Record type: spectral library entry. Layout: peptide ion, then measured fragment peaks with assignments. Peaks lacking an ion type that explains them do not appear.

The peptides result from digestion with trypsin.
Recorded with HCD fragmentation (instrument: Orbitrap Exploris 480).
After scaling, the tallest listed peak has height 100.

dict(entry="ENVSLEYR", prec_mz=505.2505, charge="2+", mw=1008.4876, m_z=[136.075,158.092,159.112,169.096,173.128,175.118,187.107,201.123,215.139,216.097,226.082,227.066,243.133,244.092,321.154,325.150,330.166,338.181,343.160,412.181,449.213,450.198,467.223,580.308,649.329,667.339,766.407,880.454], RelativeIntensity=[8,5,3,3,4,18,3,3,2,4,28,4,3,31,7,6,3,36,2,5,2,2,25,34,3,100,32,3], label=["Imm-Y","y1-NH3","internal VS-CO","internal VS-H2O","internal SL-CO","y1","internal VS","internal SL","internal LE-CO","a2","b2-H2O","b2-NH3","internal LE","b2","y2-NH3","b3-H2O","internal SLE","y2","b3","b4-H2O","y3-H2O","y3-NH3","y3","y4","y5-H2O","y5","y6","y7"])
Confidence: very strong

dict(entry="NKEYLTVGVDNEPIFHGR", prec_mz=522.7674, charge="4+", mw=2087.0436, m_z=[120.081,136.076,175.119,226.119,232.140,363.705,369.199,419.220,516.267,535.251,542.762,620.807,629.350,726.404,731.371,749.381], RelativeIntensity=[100,10,18,9,17,19,20,9,29,10,14,11,8,75,16,12], label=["Imm-F","Imm-Y","y1","b2-NH3","y2","y6^2","y3","y7-H2O^2","y4","b4","y9^2","y11^2","y5","y6","b6-H2O","b6"])
Confidence: very strong

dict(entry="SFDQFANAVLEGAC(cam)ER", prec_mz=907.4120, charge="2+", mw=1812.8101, m_z=[120.081,175.119,235.108,332.124,592.248,834.379,1004.486,1118.518,1189.553,1336.634], RelativeIntensity=[53,41,52,24,37,100,40,65,90,40], label=["Imm-F","y1","b2","b3-H2O","y5","y7","y9","y10","y11","y12"])
Confidence: very strong

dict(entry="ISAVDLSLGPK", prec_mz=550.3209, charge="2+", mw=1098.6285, m_z=[129.102,143.118,147.112,171.112,173.128,183.113,201.123,226.155,242.149,244.165,254.150,301.187,414.270,501.302,614.386,729.412,828.483,899.517,986.548], RelativeIntensity=[26,17,27,13,50,35,22,12,20,75,34,42,18,13,21,70,42,60,100], label=["y1-H2O","internal AV-CO","y1","internal AV","a2","b2-H2O","b2","y2-H2O","y5-H2O^2","y2","b3-H2O","y3","y4","y5","y6","y7","y8","y9","y10"])
Confidence: very strong